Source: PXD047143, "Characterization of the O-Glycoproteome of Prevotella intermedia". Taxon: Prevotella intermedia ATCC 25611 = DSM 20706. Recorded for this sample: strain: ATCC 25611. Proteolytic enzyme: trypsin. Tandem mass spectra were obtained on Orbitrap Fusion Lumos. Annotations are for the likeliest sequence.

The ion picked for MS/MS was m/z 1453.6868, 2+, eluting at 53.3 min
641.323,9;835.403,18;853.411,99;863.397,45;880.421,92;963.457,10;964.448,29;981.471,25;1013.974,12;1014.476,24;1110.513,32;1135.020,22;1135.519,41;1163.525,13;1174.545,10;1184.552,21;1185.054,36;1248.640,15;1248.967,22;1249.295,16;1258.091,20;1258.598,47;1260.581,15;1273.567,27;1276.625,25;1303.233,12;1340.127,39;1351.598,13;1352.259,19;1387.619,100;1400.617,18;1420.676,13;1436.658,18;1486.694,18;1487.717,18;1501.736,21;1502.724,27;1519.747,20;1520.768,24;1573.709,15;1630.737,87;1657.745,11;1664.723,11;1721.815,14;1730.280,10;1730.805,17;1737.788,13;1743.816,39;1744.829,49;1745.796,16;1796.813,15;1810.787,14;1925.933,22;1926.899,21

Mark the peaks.
641.323 y(5)
835.403 y(7)-18
853.411 y(7)
863.397 b(8)-17
880.421 b(8)
963.457 y(8)-18
964.448 y(8)-17
981.471 y(8)
1013.974 y(18)^2
1014.476 y(18)^2 M+1
1110.513 y(9)
1135.020 y(21)^2
1135.519 y(21)^2 M+1
1163.525 b(11)
1184.552 y(22)^2
1185.054 y(22)^2 M+1
1258.091 y(23)^2
1258.598 b(12)-18
1273.567 y(10)
1276.625 b(12)
1387.619 y(11)
1420.676 b(14)
1486.694 y(12)
1501.736 b(15)-18
1502.724 b(15)-17
1519.747 b(15)
1573.709 y(13)
1630.737 y(14)
1743.816 y(15)
1744.829 y(15) M+1
1796.813 b(17)

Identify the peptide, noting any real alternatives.
DIYFVGNAPGELGSVNYEQPDSYPFK
Chance of being right: 0.99